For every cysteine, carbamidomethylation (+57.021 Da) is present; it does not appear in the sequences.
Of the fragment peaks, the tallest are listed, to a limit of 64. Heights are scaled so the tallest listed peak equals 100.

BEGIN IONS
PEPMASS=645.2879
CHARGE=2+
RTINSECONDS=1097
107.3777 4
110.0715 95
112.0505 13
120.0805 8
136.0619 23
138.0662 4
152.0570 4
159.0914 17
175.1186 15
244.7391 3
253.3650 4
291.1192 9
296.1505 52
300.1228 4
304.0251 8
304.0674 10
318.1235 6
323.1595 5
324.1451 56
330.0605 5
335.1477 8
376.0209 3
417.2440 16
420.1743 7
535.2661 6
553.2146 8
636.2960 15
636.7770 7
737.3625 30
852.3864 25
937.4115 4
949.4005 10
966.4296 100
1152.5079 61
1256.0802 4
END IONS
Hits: {"HWNDTTSICR": "99%"}
PTMs: only the fixed ones; Calculated monoisotopic mass: 1288.5619 Da; Bond coverage: 7 of 9; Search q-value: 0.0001; Organism: Toxoplasma gondii; Measured neutral mass: 1288.561 Da; Residues the ladder does not order: S7-I8
Identified fragments: {"175.1186": "y1", "335.1477": "y2", "535.2661": "y4", "737.3625": "y6", "852.3864": "y7", "966.4296": "y8", "1152.5079": "y9", "324.1451": "b2", "553.2146": "b4", "318.1235": "y2-NH3", "949.4005": "y8-NH3", "420.1743": "b3-H2O", "937.4115": "b8-H2O", "296.1505": "a2", "636.7770": "prec-NH3^2+", "110.0715": "Imm-H", "159.0914": "Imm-W"}

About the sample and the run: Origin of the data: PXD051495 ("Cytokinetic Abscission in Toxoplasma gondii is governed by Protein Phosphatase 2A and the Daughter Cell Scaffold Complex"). The origin of the sample is Toxoplasma gondii. The proteins were cleaved with trypsin. Instrument: Q Exactive HF.